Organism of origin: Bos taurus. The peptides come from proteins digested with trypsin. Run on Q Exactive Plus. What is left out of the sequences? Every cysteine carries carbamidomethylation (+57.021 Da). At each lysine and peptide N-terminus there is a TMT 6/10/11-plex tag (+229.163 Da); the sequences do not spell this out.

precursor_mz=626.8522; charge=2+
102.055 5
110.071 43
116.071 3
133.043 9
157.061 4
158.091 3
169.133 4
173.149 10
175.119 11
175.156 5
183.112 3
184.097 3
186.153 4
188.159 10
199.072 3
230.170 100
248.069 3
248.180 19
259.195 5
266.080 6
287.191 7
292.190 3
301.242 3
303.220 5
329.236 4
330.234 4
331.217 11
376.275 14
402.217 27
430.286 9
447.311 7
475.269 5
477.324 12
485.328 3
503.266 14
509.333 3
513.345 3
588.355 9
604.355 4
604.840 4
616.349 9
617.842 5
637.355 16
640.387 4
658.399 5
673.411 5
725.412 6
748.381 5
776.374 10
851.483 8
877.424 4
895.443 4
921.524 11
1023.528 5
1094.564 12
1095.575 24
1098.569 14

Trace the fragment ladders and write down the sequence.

A precursor at m/z 626.8522 with charge 2+ means a neutral mass of 1251.690 Da.

From the C-terminus, the y series, with water plus one proton (19.018) as its origin:
y1 376.275: +357.257 = K(+229.16)
y2 477.324: +101.049 = T
y3 637.355: +160.031 = C(+57.02)
y5 851.483: +214.128 = possibly L/I + T
MH+ minus the last y ion: 401.21 = possibly D + G, after taking off the terminal +229.16

b ions in order from the N-terminus, measured from a proton (1.007):
b1 287.191: +286.184 = G with the terminal +229.16
b2 402.217: +115.026 = D
b3 503.266: +101.049 = T
b4 616.349: +113.083 = L/I
b5 776.374: +160.025 = C(+57.02)
b6 877.424: +101.050 = T
Spacing between the final b ion and MH+ minus water: 357.26 = K(+229.16)

The sequence assigned to this spectrum is GDTICTK, and its computed mass is 1251.690 Da. Note that the steps do not separate L from I.

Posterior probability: 0.99
Fragment ions: 376.275 is y1; 477.324 is y2; 637.355 is y3; 851.483 is y5; 287.191 is b1; 402.217 is b2; 503.266 is b3; 616.349 is b4; 776.374 is b5; 877.424 is b6; 259.195 is a1; 475.269 is a3; 588.355 is a4; 748.381 is a5; 617.842 is precursor-H2O²⁺; 133.043 is imm. C(cam); 230.170 is cleaved tag